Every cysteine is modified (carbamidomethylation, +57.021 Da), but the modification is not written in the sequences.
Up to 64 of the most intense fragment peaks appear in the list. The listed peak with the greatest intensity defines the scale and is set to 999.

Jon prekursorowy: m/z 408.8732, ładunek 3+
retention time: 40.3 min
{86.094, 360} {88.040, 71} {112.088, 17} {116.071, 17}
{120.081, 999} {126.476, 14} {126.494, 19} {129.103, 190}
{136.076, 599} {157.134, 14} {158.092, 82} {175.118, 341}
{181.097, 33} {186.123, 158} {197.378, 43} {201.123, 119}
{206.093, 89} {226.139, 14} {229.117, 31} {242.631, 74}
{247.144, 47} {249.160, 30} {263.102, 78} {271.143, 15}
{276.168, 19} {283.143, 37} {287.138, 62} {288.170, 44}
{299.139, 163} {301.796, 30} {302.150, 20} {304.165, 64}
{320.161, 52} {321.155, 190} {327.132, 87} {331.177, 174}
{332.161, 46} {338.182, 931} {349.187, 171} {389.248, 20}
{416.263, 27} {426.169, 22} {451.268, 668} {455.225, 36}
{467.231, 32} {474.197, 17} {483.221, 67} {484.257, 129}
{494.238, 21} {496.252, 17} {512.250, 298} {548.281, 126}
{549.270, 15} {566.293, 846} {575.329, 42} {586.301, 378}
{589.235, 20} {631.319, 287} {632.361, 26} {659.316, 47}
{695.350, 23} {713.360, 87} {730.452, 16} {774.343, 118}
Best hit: GKYYFDIYR, firm, 99%
Modifications: none
Chemical formula: C60H81N13O15
Intensity explained: 82%
Protein match: Calcineurin-like phosphoesterase domain-containing protein (SMACR_01344, A0A8S8ZXE6)
Protein positions: 108-116
Protein's organism: Sordaria macrospora
Residues whose order the peaks leave open: G1-K2
Fragment matches: y1 175.118 | y2 338.182 | y3 451.268 | y3++ 226.139 | y4 566.293 | y5 713.360 | b2 186.123 | b3 349.187 | b4 512.250 | b5 659.316 | b6 774.343 | y1-NH3 158.092 | y2-NH3 321.155 | y4-H2O 548.281 | y4-NH3 549.270 | y5-H2O 695.350 | b3-H2O 331.177 | b3-NH3 332.161 | b4-H2O 494.238 | a4 484.257 | a5 631.319 | internal DI-CO 201.123 | internal DI 229.117 | internal FD 263.102 | internal YY-CO 299.139 | internal YY 327.132 | internal KYY 455.225 | imm L/I 86.094 | imm D 88.040 | imm R-NH3 112.088 | imm F 120.081 | imm Y 136.076

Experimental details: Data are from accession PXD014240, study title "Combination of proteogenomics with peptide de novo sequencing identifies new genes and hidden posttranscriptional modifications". Sample: Sordaria macrospora. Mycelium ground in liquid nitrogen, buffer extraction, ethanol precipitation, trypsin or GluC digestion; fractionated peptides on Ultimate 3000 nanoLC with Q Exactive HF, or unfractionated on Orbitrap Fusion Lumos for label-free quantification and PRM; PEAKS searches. Conditions of this sample: strain: R19027 (wild type); genotype: wild type; genome: PRJNA391581; material: mycelium; time: 7 days; medium: BMM liquid medium; method: trypsin digestion, pH 8. Protease: trypsin.